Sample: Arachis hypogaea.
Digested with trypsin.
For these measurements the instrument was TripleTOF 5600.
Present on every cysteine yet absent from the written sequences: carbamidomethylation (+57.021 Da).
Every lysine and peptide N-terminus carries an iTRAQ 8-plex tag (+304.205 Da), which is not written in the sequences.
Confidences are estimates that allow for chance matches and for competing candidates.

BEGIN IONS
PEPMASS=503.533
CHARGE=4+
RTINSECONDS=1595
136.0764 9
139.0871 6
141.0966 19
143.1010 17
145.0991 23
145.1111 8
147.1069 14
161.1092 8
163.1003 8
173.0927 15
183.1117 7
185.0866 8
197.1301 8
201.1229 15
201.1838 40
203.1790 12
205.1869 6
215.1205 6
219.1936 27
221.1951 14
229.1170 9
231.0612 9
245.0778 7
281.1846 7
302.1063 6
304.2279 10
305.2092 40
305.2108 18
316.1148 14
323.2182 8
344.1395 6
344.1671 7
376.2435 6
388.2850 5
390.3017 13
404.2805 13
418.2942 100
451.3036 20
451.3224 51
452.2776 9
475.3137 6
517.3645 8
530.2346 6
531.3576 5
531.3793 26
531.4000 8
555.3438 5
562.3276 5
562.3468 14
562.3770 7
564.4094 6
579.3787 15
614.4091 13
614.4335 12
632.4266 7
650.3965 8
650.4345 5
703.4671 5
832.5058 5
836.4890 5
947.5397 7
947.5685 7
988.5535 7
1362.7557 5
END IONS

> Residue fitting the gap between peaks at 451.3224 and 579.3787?
That is a gap of 128.0563, so it matches glutamine (Q) (residue mass 128.0586).

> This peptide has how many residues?
Number of residues: 13.

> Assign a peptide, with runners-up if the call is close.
{"LITAEDLDDAAQK": "99%"}

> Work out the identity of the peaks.
cleaved tag 305.21
internal AED 316.11
a1 390.30
b1 418.29
y1 451.32
b2 531.38
y2-NH3 562.35
y2 579.38
b3-H2O 614.41
b3 632.43
b4 703.47
b5 832.51
y5 836.49
b6 947.54

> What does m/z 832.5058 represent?
m/z 832.5058: b5, the first 5 residues (LITAE), charge 1+.

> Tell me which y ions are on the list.
y1, y2 and y5.